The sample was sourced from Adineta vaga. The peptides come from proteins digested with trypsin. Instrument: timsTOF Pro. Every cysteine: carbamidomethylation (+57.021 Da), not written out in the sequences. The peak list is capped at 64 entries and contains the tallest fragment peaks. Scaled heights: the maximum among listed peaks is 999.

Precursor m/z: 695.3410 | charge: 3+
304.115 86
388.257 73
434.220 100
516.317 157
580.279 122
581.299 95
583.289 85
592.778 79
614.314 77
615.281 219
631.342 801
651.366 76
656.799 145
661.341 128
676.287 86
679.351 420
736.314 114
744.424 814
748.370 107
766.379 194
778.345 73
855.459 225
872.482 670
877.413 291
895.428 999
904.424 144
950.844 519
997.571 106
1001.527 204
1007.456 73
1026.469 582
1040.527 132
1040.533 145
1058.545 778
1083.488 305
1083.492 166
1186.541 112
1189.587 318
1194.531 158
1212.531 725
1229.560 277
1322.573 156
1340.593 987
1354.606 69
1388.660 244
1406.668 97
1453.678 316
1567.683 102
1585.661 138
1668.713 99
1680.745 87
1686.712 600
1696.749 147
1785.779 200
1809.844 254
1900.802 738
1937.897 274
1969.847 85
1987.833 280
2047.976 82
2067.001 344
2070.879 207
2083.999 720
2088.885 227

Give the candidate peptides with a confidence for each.
KHQDAVSEMGEQIDQLQK
Confidence: very high, 99%

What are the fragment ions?
y3 388.257
y4 516.317
y5 631.342
y6 744.424
y7 872.482
y8 1001.527
y9 1058.545
y10 1189.587
b5 580.279
b6 679.351
b7 766.379
b8 895.428
b9 1026.469
b10 1083.488
b11 1212.531
b12 1340.593
b13 1453.678
b15 1696.749
b16 1809.844
b17 1937.897
y5-NH3 614.314
y7-NH3 855.459
y9-H2O 1040.533
b6-H2O 661.341
b7-H2O 748.370
b8-H2O 877.413
b11-H2O 1194.531
b12-H2O 1322.573
precursor 2083.999

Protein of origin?
Myosin heavy chain (EDS130_LOCUS23763, A0A814UHK3, Adineta ricciae), residues 1230 to 1247; the same sequence is also encoded elsewhere (other genes: 5).

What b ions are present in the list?
b5, b6, b7, b8, b9, b10, b11, b12, b13, b15, b16 and b17.